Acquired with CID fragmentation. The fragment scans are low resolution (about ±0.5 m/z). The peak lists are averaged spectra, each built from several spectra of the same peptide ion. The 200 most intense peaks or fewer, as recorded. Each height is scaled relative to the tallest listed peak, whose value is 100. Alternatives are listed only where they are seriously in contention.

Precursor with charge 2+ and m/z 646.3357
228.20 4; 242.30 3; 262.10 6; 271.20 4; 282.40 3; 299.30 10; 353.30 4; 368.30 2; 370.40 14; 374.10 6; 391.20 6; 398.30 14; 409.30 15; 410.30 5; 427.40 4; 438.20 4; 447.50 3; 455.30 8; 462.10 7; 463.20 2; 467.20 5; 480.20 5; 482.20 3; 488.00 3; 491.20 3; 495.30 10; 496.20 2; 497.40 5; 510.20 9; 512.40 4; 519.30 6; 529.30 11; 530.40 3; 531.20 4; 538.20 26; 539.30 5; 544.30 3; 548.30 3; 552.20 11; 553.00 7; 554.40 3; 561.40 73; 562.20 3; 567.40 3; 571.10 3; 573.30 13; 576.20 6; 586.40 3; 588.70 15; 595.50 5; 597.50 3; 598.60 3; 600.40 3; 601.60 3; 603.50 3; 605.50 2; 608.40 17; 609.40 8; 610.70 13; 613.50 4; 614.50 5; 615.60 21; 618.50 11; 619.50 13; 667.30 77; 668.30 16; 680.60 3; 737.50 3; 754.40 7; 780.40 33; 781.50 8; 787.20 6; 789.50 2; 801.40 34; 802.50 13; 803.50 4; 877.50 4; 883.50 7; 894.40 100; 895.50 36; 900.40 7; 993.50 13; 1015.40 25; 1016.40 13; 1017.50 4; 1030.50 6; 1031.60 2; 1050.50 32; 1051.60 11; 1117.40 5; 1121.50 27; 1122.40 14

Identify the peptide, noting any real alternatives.
AVAGVNIEEFSR [confident, 99%]

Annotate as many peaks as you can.
262.10 y2 | 271.20 a4 | 299.30 b4 | 398.30 b5 | 409.30 y3 | 410.30 y3 iso1 | 495.30 b6-NH3 | 496.20 b6-NH3 iso1 | 512.40 b6 | 538.20 y4 | 539.30 y4 iso1 | 561.40 y10^2 | 608.40 b7-NH3 | 609.40 b7-NH3 iso1 | 667.30 y5 | 668.30 y5 iso1 | 754.40 b8 | 780.40 y6 | 781.50 y6 iso1 | 877.50 y7-NH3 | 883.50 b9 | 894.40 y7 | 895.50 y7 iso1 | 993.50 y8 | 1030.50 b10 | 1031.60 b10 iso1 | 1050.50 y9 | 1051.60 y9 iso1 | 1121.50 y10 | 1122.40 y10 iso1

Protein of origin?
RecBCD enzyme subunit RecC (recC, P07648), residues 349 to 360.

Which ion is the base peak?
What appears at m/z 894.40 is y7, namely the last 7 residues (NIEEFSR), charge 1+.

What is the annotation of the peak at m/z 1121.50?
Peak at m/z 1121.50, assigned y10: the last 10 residues (AGVNIEEFSR), charge 1+.

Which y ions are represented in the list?
y2, y3, y4, y5, y6, y7, y8, y9 and y10.